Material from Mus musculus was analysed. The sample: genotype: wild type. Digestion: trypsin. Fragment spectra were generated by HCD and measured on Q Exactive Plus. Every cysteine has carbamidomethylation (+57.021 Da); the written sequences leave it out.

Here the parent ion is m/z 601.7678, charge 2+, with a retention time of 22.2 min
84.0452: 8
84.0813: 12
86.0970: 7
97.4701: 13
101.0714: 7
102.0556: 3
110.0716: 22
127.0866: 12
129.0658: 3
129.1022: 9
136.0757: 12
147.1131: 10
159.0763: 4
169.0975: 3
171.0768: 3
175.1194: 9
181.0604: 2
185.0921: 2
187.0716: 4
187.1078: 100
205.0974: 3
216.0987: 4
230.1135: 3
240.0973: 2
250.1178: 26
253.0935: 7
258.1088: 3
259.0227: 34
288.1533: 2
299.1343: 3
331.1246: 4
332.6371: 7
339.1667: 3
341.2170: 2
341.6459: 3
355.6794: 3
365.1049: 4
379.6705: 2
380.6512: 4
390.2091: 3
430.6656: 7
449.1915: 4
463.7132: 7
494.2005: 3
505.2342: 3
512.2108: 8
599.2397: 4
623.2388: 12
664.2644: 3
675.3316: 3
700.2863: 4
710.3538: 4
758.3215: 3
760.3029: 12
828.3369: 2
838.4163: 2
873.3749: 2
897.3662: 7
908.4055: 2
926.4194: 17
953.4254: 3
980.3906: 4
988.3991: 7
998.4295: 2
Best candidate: HDTSASTQSTPA
Confidence: near certain, 99%
Mods: none | Elemental formula: C47H75N15O22 | Error: -0.1 ppm | Cleavages seen: 7 of 11 | From protein: Spectrin beta chain, non-erythrocytic 1 (Sptbn1, Q62261) | Location: 2310-2321 | Taxon: Mus musculus | Precursor neutral mass: 1201.521 Da | Termini: one end was not made by the enzyme | Order not fixed by the main ion series: H1-D2, T3-A5, P11-A12
Peak assignments:
84.0452  immonium Q-17
101.0714  immonium Q
110.0716  immonium H
169.0975  y2-18
187.1078  y2
253.0935  b2
288.1533  y3
341.6459  b7-18^2
449.1915  b9-18^2
494.2005  b5-18
512.2108  b5
599.2397  b6
700.2863  b7
828.3369  b8
897.3662  b9-18
998.4295  b10-18